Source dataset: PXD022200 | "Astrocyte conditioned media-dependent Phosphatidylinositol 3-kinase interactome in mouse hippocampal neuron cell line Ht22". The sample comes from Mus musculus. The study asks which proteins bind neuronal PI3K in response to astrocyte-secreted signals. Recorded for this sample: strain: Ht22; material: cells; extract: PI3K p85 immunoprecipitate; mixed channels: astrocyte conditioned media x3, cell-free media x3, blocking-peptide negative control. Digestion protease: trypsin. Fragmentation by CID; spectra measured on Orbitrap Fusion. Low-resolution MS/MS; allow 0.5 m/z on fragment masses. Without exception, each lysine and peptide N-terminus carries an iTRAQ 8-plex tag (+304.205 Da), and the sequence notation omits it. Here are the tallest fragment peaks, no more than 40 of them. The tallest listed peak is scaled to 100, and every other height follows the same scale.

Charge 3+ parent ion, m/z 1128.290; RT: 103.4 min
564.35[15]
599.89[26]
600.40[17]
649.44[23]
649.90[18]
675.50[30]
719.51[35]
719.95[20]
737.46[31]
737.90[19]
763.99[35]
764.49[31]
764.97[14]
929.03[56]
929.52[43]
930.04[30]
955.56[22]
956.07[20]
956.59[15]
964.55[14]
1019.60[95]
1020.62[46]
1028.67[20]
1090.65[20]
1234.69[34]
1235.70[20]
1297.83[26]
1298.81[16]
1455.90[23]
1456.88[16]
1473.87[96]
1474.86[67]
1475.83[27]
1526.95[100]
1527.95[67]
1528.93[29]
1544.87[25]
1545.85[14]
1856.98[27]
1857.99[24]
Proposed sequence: LASVPAGGAVAVSAAPGSAAPAAGSAPAAAEEK (highly likely)
Modified residues: only the fixed ones
Molecular formula: C133[13C]14H244N40[15N]2O48
Theoretical neutral mass: 3381.8354 Da
Bond coverage: 12 of 32
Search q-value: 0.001
Measured neutral mass: 3381.848 Da
Fragment matches: 564.35 -> b10++, 599.89 -> b11++, 649.44 -> b12++, 675.50 -> b4, 737.46 -> y13++, 763.99 -> b15++, 929.03 -> y18++, 955.56 -> b20++ or y19-H2O++, 964.55 -> y19++, 1019.60 -> y7, 1020.62 -> y7 13C, 1028.67 -> b9, 1090.65 -> y8, 1234.69 -> y10, 1235.70 -> y10 13C, 1297.83 -> b12, 1298.81 -> b12 13C, 1455.90 -> b14, 1456.88 -> b14 13C, 1473.87 -> y13, 1474.86 -> y13 13C, 1526.95 -> b15, 1527.95 -> b15 13C, 1544.87 -> y14, 1545.85 -> y14 13C, 1856.98 -> y18, 1857.99 -> y18 13C